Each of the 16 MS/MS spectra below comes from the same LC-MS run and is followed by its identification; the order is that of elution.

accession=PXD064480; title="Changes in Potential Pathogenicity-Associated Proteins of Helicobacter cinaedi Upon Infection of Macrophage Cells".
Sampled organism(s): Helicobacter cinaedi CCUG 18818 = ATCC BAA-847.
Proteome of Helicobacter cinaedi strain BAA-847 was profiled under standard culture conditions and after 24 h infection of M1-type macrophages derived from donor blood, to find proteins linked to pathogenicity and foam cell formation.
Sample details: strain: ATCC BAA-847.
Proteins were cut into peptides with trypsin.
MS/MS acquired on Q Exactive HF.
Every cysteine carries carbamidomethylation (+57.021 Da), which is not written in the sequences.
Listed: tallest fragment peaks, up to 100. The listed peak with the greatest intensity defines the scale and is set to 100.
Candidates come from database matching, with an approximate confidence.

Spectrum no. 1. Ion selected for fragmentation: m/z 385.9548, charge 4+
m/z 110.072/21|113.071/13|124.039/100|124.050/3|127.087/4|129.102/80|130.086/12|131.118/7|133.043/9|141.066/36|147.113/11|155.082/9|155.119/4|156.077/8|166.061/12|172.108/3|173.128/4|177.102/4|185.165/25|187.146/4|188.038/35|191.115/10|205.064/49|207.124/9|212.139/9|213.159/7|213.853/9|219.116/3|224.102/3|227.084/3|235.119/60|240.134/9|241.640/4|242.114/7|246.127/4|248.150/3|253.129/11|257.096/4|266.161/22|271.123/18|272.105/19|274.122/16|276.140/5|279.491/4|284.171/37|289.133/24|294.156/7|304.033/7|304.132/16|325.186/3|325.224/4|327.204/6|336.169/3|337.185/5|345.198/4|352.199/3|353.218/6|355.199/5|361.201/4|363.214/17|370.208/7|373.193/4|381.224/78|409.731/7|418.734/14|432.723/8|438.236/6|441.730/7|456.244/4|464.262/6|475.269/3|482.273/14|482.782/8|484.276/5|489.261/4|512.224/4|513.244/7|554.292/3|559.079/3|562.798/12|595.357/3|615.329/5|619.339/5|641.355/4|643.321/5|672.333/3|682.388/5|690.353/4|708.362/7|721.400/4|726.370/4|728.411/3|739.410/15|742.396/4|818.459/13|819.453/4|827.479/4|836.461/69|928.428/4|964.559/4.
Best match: GM[Oxidation]VLCKPGSITPHK (confidence 0.99)
Formula: C66H113N19O19S2
Share of listed intensity explained: 53%
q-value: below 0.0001
Matched peaks:
129.102,y1-H2O
381.224,y3
836.461,y8
205.064,b2
284.171,y2
141.066,b2-CH4SO
266.161,y2-H2O
110.072,H immonium
363.214,y3-H2O
304.132,b3
739.410,y7
418.734,y8++
482.273,y4
818.459,y8-H2O
130.086,y1-NH3
562.798,y10++
147.113,y1
191.115,y3++
240.134,b3-CH4SO
133.043,C(cam) immonium
482.782,y9++
370.208,y7++
242.114,int PGS
409.731,y8-H2O++
353.218,b4-CH4SO
464.262,y4-H2O
355.199,int PGSI
619.339,y11++
682.388,y6
276.140,a3
241.640,y4++
361.201,y7-H2O++
456.244,int PGSIT
721.400,y7-H2O
964.559,y9
742.396,y13++
279.491,y8+++
373.193,int VLC
224.102,int PGS-H2O
336.169,int TPH
595.357,y5

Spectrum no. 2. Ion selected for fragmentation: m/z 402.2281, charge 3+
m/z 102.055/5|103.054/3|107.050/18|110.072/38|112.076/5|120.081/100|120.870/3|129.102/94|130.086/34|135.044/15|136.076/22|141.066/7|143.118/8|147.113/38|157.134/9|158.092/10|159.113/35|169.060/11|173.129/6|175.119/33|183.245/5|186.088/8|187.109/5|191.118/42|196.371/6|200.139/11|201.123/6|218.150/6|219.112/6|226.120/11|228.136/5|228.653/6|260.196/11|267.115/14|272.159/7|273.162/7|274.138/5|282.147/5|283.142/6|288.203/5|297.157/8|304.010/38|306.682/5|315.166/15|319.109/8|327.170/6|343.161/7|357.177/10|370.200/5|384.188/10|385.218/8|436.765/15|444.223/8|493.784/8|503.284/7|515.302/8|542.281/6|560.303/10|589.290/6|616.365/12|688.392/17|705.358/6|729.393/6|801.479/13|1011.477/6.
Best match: AFNALKDNIAK (confidence 0.99)
Formula: C54H89N15O16
Share of listed intensity explained: 44%
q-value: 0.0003
Matched peaks:
120.081,F immonium
129.102,y1-H2O
191.118,a2
147.113,y1
130.086,y1-NH3
688.392,y6
436.765,y8++
801.479,y7
200.139,y2-H2O
560.303,y5
493.784,y9++
343.161,int DNI
219.112,b2
218.150,y2
201.123,y2-NH3

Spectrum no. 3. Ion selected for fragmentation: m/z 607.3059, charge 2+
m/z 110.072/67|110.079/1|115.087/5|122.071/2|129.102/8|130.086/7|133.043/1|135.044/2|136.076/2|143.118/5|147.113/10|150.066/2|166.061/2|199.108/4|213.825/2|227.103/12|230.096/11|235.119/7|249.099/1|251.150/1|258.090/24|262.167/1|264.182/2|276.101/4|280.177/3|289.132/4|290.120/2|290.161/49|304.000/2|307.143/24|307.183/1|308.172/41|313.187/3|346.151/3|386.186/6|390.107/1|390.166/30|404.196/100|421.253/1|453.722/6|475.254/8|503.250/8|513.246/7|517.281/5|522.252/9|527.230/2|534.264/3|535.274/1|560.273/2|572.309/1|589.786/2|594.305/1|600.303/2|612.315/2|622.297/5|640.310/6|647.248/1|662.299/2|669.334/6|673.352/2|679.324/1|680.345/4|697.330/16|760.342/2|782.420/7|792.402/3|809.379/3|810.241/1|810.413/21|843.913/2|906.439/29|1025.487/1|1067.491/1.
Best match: GIHPEYIPCK (confidence 0.99)
Formula: C55H84N14O15S
Share of listed intensity explained: 88%
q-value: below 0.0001
Matched peaks:
404.196,y3
110.072,H immonium
290.161,b3-H2O
308.172,b3
390.166,int PEY
906.439,y7
307.143,y2
258.090,int PC
810.413,b7
697.330,b6
227.103,int PE
230.096,int PC-CO
147.113,y1
522.252,y8++
129.102,y1-H2O
503.250,int PEYI
782.420,a7
235.119,int HP
513.246,y8-H2O++
130.086,y1-NH3
386.186,y3-H2O
453.722,y7++
669.334,a6
517.281,y4
143.118,a2
680.345,y5
289.132,y2-H2O
199.108,int PE-CO
534.264,b5
809.379,y6
280.177,a3
792.402,b7-H2O
136.076,Y immonium
290.120,y2-NH3
600.303,int PEYIP
251.150,int IH
679.324,b6-H2O
1067.491,b9
1025.487,y8-H2O
133.043,C(cam) immonium

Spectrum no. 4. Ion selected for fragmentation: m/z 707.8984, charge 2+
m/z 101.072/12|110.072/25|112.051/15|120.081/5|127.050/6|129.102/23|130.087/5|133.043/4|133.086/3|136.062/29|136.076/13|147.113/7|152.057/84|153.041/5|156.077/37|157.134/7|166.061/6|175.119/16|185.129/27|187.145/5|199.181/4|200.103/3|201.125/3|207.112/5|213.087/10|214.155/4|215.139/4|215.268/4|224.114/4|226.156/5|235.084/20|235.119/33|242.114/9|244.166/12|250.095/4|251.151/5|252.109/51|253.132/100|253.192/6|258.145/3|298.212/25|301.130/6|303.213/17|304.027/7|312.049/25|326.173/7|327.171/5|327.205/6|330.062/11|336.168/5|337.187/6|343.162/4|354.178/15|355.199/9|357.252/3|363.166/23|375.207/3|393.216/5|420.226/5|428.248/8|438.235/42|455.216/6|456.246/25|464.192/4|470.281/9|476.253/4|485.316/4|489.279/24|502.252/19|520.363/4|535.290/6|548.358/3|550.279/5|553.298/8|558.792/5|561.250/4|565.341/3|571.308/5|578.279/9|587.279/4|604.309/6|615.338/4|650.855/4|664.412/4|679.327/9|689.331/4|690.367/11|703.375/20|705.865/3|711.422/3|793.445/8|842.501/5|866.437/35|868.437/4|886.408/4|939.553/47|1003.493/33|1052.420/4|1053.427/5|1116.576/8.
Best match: IALIHYVDGEKR isolated at M+1 (confidence 0.90)
Formula: C64H104N18O18
Share of listed intensity explained: 25%
Matched peaks:
866.437,y7
1003.493,y8
185.129,b2
110.072,H immonium
298.212,b3
489.279,y4
703.375,y6
502.252,y8++
303.213,y2
175.119,y1
136.076,Y immonium
1116.576,y9
157.134,a2
604.309,y5
558.792,y9++
550.279,y9-NH3++
520.363,a5
615.338,y10++
650.855,y11++
587.279,y5-NH3
548.358,b5
711.422,b6

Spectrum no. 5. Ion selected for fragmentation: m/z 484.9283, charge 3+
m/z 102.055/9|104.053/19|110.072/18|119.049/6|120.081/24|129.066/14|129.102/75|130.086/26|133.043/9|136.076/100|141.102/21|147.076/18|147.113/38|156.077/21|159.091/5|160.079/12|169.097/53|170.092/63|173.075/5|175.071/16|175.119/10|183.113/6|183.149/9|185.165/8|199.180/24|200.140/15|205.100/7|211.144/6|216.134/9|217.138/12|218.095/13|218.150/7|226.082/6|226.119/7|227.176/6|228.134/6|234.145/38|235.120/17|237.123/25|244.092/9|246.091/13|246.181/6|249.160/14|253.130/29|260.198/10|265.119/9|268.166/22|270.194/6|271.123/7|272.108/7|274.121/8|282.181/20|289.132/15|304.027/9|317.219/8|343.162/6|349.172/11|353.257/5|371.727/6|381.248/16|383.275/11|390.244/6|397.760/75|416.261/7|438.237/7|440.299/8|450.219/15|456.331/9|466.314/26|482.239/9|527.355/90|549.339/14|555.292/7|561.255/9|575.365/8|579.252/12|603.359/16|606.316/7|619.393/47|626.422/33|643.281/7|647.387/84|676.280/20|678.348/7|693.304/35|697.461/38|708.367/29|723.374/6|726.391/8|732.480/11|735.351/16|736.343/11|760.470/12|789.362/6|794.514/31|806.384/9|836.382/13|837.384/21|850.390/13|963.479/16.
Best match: RLITYLNETDSK (confidence 0.99)
Formula: C63H105N17O22
Share of listed intensity explained: 33%
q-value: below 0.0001
Matched peaks:
136.076,Y immonium
647.387,b5
129.102,y1-H2O
619.393,a5
234.145,y2
147.113,y1
693.304,y6
466.314,b4-H2O
130.086,y1-NH3
676.280,y6-NH3
450.219,y4
760.470,b6
383.275,b3
732.480,a6
349.172,y3
806.384,y7
216.134,y2-H2O
561.255,y5-H2O
102.055,E immonium
789.362,y7-NH3
270.194,b2
Apparently also in the isolation window: SSPAVPIAVK, charge 2, m/z 484.79; its peaks: b2 175.071, y2 246.181, y3 317.219, b4 343.162, y5 527.355, y6 626.422, y7 697.461, y8 794.514

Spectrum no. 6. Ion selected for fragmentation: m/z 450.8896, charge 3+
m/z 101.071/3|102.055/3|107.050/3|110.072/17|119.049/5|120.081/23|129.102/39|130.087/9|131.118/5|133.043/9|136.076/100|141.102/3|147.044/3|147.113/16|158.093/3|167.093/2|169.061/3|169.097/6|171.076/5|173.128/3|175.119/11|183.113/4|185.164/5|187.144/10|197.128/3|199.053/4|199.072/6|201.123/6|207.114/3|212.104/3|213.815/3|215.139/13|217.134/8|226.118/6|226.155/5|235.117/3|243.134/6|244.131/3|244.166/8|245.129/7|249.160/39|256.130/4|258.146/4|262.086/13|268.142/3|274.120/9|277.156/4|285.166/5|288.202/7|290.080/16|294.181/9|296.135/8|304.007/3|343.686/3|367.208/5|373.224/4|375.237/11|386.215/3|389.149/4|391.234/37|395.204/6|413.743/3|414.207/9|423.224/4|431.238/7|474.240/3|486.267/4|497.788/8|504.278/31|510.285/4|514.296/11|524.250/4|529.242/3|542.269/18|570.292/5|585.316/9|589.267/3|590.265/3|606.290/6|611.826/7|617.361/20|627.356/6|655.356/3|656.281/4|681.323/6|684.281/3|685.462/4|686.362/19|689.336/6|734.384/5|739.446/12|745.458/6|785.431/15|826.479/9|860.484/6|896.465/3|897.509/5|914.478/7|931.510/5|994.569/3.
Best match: YLCEVTGHPFK (confidence 0.99)
Formula: C62H91N15O17S
Share of listed intensity explained: 46%
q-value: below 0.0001
Matched peaks:
136.076,Y immonium
249.160,a2
129.102,y1-H2O
391.234,y3
120.081,F immonium
686.362,y6
110.072,H immonium
147.113,y1
785.431,y7
585.316,y5
133.043,C(cam) immonium
130.087,y1-NH3
294.181,y2
296.135,int TGH
914.478,y8
395.204,int VTGH
258.146,int VTG
277.156,b2
510.285,y4-H2O
389.149,int CEV
373.224,y3-H2O
102.055,E immonium
896.465,y8-H2O
529.242,b9++
343.686,y6++
Apparently also in the isolation window: KGSFADKIESLR, charge 3, m/z 450.92; its peaks: y1 175.119, y2 288.202, y3 375.237, y4 504.278, b6 606.290, y5 617.361, b7 734.384, y6 745.458, y7 860.484

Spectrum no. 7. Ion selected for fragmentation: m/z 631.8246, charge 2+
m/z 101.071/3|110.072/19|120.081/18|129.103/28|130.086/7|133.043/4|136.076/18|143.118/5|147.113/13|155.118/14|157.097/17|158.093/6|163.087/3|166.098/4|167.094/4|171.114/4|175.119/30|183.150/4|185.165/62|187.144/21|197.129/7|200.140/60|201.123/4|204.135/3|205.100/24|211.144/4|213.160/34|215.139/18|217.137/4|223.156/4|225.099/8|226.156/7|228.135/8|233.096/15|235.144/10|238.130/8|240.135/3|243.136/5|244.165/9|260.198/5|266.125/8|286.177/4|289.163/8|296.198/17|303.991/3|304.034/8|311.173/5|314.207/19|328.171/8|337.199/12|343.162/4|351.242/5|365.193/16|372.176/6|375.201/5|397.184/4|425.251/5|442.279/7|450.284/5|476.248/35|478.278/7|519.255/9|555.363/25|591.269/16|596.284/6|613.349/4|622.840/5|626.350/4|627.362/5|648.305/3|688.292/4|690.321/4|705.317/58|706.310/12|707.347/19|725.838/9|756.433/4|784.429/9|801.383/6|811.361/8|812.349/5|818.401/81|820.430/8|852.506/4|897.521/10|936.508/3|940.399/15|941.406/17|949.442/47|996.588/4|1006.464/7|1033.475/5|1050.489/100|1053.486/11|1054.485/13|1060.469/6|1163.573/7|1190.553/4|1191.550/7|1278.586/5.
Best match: VLTMLNDTAER (confidence 0.99)
Formula: C52H91N15O19S
Share of listed intensity explained: 53%
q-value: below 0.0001
Matched peaks:
1050.489,y9
818.401,y7
185.165,a2
200.140,int LN-CO
705.317,y6
949.442,y8
476.248,y4
213.160,b2
175.119,y1
205.100,int TM-CO
187.144,int LT-CO
314.207,b3
215.139,int LT
296.198,b3-H2O
591.269,y5
233.096,int TM
228.135,int LN
1163.573,y10
197.129,int LT-H2O
158.093,y1-NH3
375.201,y3
688.292,y6-NH3
343.162,int LND

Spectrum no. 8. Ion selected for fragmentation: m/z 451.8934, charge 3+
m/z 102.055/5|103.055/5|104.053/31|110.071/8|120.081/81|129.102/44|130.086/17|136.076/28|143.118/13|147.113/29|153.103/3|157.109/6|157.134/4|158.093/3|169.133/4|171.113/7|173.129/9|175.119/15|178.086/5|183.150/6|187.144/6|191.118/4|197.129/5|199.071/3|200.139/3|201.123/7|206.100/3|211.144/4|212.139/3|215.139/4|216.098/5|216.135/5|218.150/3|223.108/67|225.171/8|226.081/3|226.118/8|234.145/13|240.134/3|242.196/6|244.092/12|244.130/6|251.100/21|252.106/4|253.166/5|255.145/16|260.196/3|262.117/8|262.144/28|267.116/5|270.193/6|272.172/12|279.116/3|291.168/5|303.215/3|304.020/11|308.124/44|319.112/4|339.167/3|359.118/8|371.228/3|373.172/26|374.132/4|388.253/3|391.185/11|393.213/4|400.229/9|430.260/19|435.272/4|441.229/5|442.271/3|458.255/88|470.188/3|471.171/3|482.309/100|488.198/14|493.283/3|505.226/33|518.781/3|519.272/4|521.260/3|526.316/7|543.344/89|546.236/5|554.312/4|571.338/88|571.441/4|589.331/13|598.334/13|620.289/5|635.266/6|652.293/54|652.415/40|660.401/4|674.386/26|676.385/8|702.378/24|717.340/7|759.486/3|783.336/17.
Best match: RIMGLMFNEDK (confidence 0.99)
Formula: C58H96N16O17S2
Share of listed intensity explained: 57%
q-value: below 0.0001
Matched peaks:
543.344,a5
458.255,b4
571.338,b5
120.081,F immonium
652.293,y5
129.102,y1-H2O
505.226,y4
104.053,M immonium
147.113,y1
262.144,y2
674.386,a6
373.172,y3-H2O
702.378,b6
430.260,a4
130.086,y1-NH3
783.336,y6
488.198,y4-NH3
143.118,int GL-CO
244.092,int NE
391.185,y3
262.117,int FN
359.118,int NED
201.123,b3++
171.113,int GL
244.130,y2-H2O
242.196,a2
270.193,b2
635.266,y5-NH3
441.229,b4-NH3
102.055,E immonium
216.098,int NE-CO
253.166,b2-NH3
554.312,b5-NH3
226.081,int NE-H2O
279.116,int MF

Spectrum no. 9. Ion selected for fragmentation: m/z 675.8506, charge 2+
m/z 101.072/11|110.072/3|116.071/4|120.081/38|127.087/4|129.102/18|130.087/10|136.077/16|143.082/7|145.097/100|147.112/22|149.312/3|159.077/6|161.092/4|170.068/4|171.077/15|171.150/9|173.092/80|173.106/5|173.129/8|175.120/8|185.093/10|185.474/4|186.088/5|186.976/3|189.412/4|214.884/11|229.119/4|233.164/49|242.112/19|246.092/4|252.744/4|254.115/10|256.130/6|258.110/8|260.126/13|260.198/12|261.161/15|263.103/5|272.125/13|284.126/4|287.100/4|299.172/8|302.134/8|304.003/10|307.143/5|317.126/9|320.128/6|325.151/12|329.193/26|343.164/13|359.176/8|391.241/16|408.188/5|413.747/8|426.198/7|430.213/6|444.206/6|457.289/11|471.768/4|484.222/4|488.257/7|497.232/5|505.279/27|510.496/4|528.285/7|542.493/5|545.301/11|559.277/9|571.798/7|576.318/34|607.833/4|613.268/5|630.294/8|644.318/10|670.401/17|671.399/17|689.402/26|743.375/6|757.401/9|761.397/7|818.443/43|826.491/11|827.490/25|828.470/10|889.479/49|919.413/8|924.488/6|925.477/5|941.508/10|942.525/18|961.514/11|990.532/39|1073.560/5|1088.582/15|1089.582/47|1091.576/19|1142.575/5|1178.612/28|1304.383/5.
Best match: TASTTAEIANMIK (confidence 0.99)
Formula: C56H99N15O21S
Share of listed intensity explained: 48%
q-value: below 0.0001
Matched peaks:
145.097,a2
173.092,b2
889.479,y8
818.443,y7
990.532,y9
576.318,y5
1178.612,y11
505.279,y4
689.402,y6
147.112,y1
242.112,b3-H2O
1091.576,y10
129.102,y1-H2O
391.241,y3
343.164,b4-H2O
260.126,b3
260.198,y2
130.087,y1-NH3
317.126,int ANM
302.134,int TAE
359.176,int NMI
299.172,int IAN
488.257,y4-NH3
430.213,int IANM
159.077,int AS
444.206,b5-H2O
1073.560,y10-H2O
186.088,int AN
246.092,int NM
284.126,int TAE-H2O

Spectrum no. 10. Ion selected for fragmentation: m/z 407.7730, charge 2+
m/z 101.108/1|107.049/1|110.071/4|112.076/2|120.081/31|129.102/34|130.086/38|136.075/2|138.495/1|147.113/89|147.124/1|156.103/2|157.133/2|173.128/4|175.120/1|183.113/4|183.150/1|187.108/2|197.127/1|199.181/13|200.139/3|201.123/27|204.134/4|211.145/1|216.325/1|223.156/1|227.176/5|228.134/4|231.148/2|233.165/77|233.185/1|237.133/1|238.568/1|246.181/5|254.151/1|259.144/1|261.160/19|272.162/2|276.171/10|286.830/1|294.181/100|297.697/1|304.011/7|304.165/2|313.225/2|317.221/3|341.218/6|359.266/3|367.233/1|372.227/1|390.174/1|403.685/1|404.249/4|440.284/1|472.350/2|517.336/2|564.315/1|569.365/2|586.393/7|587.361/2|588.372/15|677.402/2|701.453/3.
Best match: LLALSLGK (confidence 0.99)
Formula: C38H71N9O10
Share of listed intensity explained: 38%
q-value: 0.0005
Matched peaks:
147.113,y1
130.086,y1-NH3
129.102,y1-H2O
588.372,y6
199.181,a2
227.176,b2
204.134,y2
404.249,y4
701.453,y7
317.221,y3
187.108,y2-NH3
272.162,int ALS
517.336,y5
101.108,K immonium
254.151,int ALS-H2O

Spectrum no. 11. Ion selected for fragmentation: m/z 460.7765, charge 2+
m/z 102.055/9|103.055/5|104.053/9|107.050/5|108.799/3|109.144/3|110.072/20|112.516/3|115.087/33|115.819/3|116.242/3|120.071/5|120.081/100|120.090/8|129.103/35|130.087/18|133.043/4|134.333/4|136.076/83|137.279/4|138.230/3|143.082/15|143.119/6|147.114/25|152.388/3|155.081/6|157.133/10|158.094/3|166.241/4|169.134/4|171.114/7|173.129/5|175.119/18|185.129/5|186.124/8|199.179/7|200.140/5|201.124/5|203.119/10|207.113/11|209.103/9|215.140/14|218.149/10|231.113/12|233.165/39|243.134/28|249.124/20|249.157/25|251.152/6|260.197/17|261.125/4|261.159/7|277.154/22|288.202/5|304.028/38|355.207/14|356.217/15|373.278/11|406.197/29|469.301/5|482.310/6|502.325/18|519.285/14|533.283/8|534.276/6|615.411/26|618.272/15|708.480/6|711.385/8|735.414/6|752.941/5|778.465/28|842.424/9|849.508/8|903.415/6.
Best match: AAYLELIK (confidence 0.99)
Formula: C44H73N9O12
Share of listed intensity explained: 38%
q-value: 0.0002
Matched peaks:
136.076,Y immonium
129.103,y1-H2O
115.087,a2
406.197,int YLE
778.465,y6
615.411,y5
147.114,y1
130.087,y1-NH3
502.325,y4
260.197,y2
356.217,int LEL
143.082,b2
519.285,int YLEL
373.278,y3
102.055,E immonium
849.508,y7
469.301,int LELI

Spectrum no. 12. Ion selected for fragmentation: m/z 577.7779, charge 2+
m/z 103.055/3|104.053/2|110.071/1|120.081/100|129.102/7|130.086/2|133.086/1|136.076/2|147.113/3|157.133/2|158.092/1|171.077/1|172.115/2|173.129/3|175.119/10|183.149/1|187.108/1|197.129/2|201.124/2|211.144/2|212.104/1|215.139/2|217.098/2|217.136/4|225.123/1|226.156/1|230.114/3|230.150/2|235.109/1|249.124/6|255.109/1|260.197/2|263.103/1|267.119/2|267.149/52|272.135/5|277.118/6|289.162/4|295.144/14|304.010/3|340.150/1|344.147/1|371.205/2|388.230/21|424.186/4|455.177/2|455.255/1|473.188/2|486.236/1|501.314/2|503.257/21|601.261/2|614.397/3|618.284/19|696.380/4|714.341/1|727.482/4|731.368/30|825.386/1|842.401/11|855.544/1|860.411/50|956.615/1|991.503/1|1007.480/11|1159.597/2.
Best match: FFELDDVNR (confidence 0.99)
Formula: C52H75N13O17
Share of listed intensity explained: 81%
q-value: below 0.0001
Matched peaks:
120.081,F immonium
267.149,a2
860.411,y7
731.368,y6
388.230,y3
503.257,y4
618.284,y5
295.144,b2
842.401,y7-H2O
1007.480,y8
175.119,y1
277.118,int FE
249.124,int FE-CO
272.135,y2-NH3
424.186,b3
289.162,y2
371.205,y3-NH3
601.261,y5-NH3
473.188,int ELDD
158.092,y1-NH3
486.236,y4-NH3
714.341,y6-NH3
344.147,int LDD

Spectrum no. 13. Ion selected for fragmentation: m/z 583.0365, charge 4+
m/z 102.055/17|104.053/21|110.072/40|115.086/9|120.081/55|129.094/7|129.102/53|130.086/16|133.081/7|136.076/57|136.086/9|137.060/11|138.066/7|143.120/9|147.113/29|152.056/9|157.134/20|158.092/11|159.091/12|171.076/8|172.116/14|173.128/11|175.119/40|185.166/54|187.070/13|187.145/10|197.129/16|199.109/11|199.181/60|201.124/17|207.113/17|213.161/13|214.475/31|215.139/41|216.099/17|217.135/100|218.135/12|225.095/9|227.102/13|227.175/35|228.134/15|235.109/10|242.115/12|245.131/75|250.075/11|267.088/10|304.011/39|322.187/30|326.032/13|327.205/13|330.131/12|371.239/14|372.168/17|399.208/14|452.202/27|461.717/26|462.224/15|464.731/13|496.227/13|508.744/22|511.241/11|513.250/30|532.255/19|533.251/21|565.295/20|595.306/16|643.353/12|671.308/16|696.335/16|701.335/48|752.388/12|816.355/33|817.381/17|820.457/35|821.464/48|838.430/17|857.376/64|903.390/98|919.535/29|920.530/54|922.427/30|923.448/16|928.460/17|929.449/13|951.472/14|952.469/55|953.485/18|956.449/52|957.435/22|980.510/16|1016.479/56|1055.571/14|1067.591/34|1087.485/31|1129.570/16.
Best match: LAHYGEEGVMLLLSDSTNSHR (confidence 0.99)
Formula: C99H157N29O34S
Share of listed intensity explained: 34%
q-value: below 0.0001
Matched peaks:
903.390,y8
857.376,b8
136.076,Y immonium
1016.479,y9
956.449,b9
701.335,y6
175.119,y1
110.072,H immonium
816.355,y7
1087.485,b10
322.187,b3
513.250,y4
452.202,y8++
508.744,y9++
957.435,b18-NH3++
104.053,M immonium
157.134,a2
372.168,int AHY
102.055,E immonium
1129.570,y10
671.308,b6
399.208,y3
496.227,y4-NH3
158.092,y1-NH3

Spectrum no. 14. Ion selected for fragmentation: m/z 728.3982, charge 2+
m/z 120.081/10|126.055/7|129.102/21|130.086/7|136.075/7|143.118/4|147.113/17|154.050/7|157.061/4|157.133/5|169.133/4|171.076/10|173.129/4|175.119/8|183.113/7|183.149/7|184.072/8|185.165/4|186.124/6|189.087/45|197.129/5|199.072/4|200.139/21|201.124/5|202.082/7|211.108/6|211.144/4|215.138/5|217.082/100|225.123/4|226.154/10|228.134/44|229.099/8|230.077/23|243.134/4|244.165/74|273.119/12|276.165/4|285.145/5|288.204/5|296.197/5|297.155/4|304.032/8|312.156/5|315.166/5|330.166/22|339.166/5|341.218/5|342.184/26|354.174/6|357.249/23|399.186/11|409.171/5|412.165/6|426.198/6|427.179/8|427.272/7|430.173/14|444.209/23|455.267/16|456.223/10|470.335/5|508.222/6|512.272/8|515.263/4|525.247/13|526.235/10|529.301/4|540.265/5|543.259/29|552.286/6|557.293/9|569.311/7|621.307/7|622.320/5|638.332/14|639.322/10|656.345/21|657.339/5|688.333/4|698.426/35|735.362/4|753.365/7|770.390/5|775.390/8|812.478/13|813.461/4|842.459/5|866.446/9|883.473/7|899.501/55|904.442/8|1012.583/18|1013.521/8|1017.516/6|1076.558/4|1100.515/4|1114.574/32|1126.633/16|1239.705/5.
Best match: SELNISNPMLLPK (confidence 0.99)
Formula: C64H110N16O20S
Share of listed intensity explained: 60%
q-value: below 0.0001
Matched peaks:
217.082,b2
244.165,y2
899.501,y8
189.087,a2
228.134,int LN
698.426,y6
342.184,int PML
357.249,y3
444.209,b4
330.166,b3
200.139,int LN-CO
129.102,y1-H2O
1012.583,y9
147.113,y1
1126.633,y10
455.267,int PMLL
430.173,int SNPM
226.154,y2-H2O
557.293,b5
229.099,int PM
184.072,int SN-H2O
427.179,b4-NH3
183.113,int IS-H2O
130.086,y1-NH3
202.082,int SN
183.149,int LP-CO
426.198,b4-H2O
341.218,int LNI
470.335,y4
215.138,int EL-CO
540.265,b5-NH3
312.156,b3-H2O
1239.705,y11
201.124,int IS
315.166,int NIS
211.144,int LP
297.155,int NIS-H2O
199.072,b2-H2O
173.129,int IS-CO
529.301,a5
225.123,int EL-H2O
243.134,int EL

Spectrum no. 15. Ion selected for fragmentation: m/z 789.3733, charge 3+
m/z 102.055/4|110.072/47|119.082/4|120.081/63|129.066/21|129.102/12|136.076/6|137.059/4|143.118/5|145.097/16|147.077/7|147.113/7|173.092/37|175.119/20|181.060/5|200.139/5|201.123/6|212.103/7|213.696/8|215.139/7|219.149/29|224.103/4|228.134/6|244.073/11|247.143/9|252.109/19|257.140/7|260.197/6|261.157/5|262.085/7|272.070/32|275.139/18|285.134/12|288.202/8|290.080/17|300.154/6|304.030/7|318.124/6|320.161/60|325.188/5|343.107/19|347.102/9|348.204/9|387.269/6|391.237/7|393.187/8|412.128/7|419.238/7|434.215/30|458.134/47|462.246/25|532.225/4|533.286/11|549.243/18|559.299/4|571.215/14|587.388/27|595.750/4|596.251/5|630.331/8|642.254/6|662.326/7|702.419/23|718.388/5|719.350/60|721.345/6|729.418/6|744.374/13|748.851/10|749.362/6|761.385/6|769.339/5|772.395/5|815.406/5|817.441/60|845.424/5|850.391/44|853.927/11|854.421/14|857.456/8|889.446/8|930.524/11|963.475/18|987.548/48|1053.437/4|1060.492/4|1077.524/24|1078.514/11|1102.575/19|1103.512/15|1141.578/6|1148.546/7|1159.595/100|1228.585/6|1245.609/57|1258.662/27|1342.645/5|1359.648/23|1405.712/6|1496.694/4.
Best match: ECADLAPLHNPANLMGIDVCR (confidence 0.99)
Formula: C98H160N30O32S3
Share of listed intensity explained: 41%
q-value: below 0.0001
Matched peaks:
719.350,y6
1245.609,y11
110.072,H immonium
458.134,b4-H2O
850.391,y7
272.070,b2-H2O
434.215,y3
462.246,int PLHN
1077.524,y9
1359.648,y12
175.119,y1
343.107,b3-H2O
549.243,y4
963.475,y8
290.080,b2
571.215,b5-H2O
854.421,y15++ iso1
853.927,y15++
748.851,y13++
347.102,int CAD
348.204,int PLH
630.331,int PLHNPA
889.446,y16++
262.085,a2
419.238,int APLH
662.326,y5
1148.546,y10
1228.585,y11-NH3
318.124,y2-NH3
300.154,int ADL
642.254,b6-H2O
1496.694,y13
559.299,int PLHNP
102.055,a1
1060.492,y9-NH3

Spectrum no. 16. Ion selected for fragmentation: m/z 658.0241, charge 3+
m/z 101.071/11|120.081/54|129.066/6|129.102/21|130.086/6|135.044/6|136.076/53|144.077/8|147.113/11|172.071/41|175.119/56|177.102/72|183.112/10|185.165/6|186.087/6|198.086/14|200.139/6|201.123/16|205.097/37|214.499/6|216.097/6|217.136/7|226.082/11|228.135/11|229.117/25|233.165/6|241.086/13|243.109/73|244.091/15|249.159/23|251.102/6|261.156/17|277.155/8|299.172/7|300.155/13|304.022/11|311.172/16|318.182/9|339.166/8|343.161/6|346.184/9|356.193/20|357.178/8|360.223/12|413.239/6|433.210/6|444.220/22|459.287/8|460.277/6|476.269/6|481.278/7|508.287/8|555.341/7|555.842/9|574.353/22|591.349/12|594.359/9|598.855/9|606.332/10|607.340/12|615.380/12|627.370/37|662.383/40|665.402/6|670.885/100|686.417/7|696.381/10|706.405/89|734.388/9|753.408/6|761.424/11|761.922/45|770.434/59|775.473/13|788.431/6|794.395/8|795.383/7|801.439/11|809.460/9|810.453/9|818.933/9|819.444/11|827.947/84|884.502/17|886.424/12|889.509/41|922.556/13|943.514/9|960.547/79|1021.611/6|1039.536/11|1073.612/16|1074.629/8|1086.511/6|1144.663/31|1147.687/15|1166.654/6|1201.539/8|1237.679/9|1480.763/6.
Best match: APLAQIATNAGYDAGVVVNK (confidence 0.90)
Formula: C87H142N24O28
Share of listed intensity explained: 10%
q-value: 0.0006
Matched peaks:
136.076,Y immonium
129.102,y1-H2O
261.156,y2
615.380,y6
360.223,y3
147.113,y1
101.071,Q immonium
801.439,y8
594.359,b6
459.287,y4
686.417,y7
481.278,b5
130.086,y1-NH3
665.402,b7